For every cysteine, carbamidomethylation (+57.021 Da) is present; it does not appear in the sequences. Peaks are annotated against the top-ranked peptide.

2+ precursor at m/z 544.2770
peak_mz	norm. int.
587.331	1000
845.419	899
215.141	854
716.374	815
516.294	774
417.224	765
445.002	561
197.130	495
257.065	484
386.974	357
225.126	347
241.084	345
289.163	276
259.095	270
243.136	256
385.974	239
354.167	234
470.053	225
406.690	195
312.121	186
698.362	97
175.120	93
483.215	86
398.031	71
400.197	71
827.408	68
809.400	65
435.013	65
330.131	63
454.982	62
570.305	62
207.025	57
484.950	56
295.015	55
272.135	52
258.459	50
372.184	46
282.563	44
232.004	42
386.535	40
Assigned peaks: 175.120 -> y1 +R; 289.163 -> y2 +N; 417.224 -> y3 +Q; 516.294 -> y4 +V; 587.331 -> y5 +A; 716.374 -> y6 +E; 845.419 -> y7 +E; 243.136 -> b2 +EL; 372.184 -> b3 +E; 272.135 -> y2-NH3; 400.197 -> y3-NH3; 570.305 -> y5-NH3; 698.362 -> y6-H2O; 827.408 -> y7-H2O; 225.126 -> b2-H2O; 354.167 -> b3-H2O; 483.215 -> b4-H2O; 215.141 -> a2; 241.084 -> EE-H2O internal; 259.095 -> EE internal; 312.121 -> EEA-H2O internal; 330.131 -> EEA internal
Possible sequences:
#1 ELEEAVQNR [99%]
Mods: none; Formula: C44H74N14O18; Precursor mass error: +8.2 ppm; From protein: Annexin A9 (ANXA9, O76027); Location: 244-252; Residues the ladder does not order: E1-L2

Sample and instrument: The material is from Homo sapiens. Fragmentation = HCD.